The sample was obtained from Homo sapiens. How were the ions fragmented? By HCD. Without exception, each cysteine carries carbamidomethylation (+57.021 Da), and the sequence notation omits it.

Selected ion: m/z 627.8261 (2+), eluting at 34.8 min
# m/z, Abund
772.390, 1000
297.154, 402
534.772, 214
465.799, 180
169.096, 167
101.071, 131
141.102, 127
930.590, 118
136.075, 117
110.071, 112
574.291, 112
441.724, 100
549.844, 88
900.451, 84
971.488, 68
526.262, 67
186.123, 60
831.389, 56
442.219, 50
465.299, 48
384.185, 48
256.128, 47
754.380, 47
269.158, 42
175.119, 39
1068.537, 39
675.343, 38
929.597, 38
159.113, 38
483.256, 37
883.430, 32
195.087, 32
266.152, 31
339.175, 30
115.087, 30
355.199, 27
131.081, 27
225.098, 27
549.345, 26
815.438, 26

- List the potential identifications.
  VSPAQPTPSTGGR
Match confidence: 0.99
Close rivals: none

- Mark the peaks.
  175.119 y1 | 574.291 y6 | 675.343 y7 | 772.390 y8 | 900.451 y9 | 971.488 y10 | 1068.537 y11 | 534.772 y11(2+) | 355.199 b4 | 483.256 b5 | 754.380 y8-18 | 883.430 y9-17 | 441.724 y9-18(2+) | 442.219 y9-17(2+) | 526.262 y11-17(2+) | 169.096 b2-18 | 266.152 b3-18 | 159.113 a2 | 256.128 internal SPA | 297.154 internal PAQ | 384.185 internal SPAQ | 101.071 Imm-Q

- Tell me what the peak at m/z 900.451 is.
  m/z 900.451 corresponds to y9, i.e. the last 9 residues (QPTPSTGGR), charge 1+.

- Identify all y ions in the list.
  y1, y6, y7, y8, y9, y10 and y11.

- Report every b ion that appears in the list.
  b4 and b5.